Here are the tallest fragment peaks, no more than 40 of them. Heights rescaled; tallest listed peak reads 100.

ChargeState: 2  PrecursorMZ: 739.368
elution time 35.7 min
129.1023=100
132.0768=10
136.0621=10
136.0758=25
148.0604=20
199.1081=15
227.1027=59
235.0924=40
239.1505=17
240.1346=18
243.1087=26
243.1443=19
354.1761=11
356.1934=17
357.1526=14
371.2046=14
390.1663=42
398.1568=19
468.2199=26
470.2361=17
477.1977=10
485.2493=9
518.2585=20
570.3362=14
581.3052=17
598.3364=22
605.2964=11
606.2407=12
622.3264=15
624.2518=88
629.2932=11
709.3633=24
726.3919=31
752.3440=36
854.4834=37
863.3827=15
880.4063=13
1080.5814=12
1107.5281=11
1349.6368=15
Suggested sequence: KNQNIQKPEYSE 99%
Modified residues: none; Elemental formula: C63H100N18O23; Calculated monoisotopic mass: 1476.7209 Da; Share of listed intensity explained: 81%; Species: Homo sapiens; Neutral mass: 1476.721 Da
Peak labels: 148.0604 [y1] | 235.0924 [y2] | 398.1568 [y3] | 624.2518 [y5] | 752.3440 [y6] | 880.4063 [y7] | 1107.5281 [y9] | 1349.6368 [y11] | 243.1443 [b2] | 371.2046 [b3] | 485.2493 [b4] | 598.3364 [b5] | 726.3919 [b6] | 854.4834 [b7] | 1080.5814 [b9] | 622.3264 [b10++] | 606.2407 [y5-H2O] | 863.3827 [y7-NH3] | 354.1761 [b3-NH3] | 468.2199 [b4-NH3] | 581.3052 [b5-NH3] | 709.3633 [b6-NH3] | 570.3362 [a5] | 199.1081 [internal PE-CO] | 227.1027 [internal PE] | 243.1087 [internal NQ] | 356.1934 [internal QNI] | 357.1526 [internal NQN] | 390.1663 [internal PEY] | 470.2361 [internal NQNI] | 477.1977 [internal PEYS] | 518.2585 [internal KPEY] | 136.0758 [imm Y]

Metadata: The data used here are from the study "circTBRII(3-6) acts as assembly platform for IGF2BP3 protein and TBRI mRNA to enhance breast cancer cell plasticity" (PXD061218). The sample derives from Homo sapiens. Proteolysis was carried out with trypsin. Acquired on Orbitrap Exploris 480 with HCD.